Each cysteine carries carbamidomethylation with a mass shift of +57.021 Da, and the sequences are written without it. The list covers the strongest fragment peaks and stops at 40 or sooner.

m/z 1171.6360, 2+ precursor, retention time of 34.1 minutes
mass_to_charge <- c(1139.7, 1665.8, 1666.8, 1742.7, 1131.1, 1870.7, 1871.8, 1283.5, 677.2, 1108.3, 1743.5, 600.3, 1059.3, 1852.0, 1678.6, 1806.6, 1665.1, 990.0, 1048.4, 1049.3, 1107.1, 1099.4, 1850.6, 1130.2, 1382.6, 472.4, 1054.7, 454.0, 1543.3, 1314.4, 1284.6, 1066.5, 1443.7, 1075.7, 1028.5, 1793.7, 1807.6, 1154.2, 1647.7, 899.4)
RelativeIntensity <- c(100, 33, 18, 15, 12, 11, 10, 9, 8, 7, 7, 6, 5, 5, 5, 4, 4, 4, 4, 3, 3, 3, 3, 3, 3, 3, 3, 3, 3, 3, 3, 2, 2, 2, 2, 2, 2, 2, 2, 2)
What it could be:
1. SM(ox)EKGQPWVIAAEVTVKPEVK (very strong, 99%)
Mods: oxidation on M2 | Explained intensity: 46% | Bond coverage: 10 of 20 | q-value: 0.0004 | Source protein: Trigger factor (tig, A0A2T5ILQ5) | Location: 97-117 | Precursor neutral mass: 2341.257 Da | Stretches of unproven order: S1-E3, K4-G5, P7-W8, I10-A11, V14-V16, P18-K21
Fragment ions: 454.0 y4-H2O, 600.3 y5, 677.2 b6, 899.4 y8, 990.0 y18++, 1028.5 y9, 1059.3 b9, 1099.4 y10, 1154.2 b10-H2O, 1283.5 y12, 1284.6 y12 M+1, 1314.4 b12, 1382.6 y13, 1647.7 y15-H2O, 1665.8 y15, 1666.8 y15 M+1, 1742.7 b16, 1743.5 b16 M+1, 1793.7 y16, 1870.7 b17, 1871.8 b17 M+1

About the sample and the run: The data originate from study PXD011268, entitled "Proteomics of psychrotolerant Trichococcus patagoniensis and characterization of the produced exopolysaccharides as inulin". The specimen is from Trichococcus patagoniensis. Sample details: strain: DSM 18806T; material: cells; treatment: growth at 30 °C; extract: French press lysate, in-gel tryptic digest; fraction: gel slice b. Digestion protease: trypsin. How were the spectra acquired? On LTQ Orbitrap, using CID. Fragment m/z values are accurate only to about 0.5.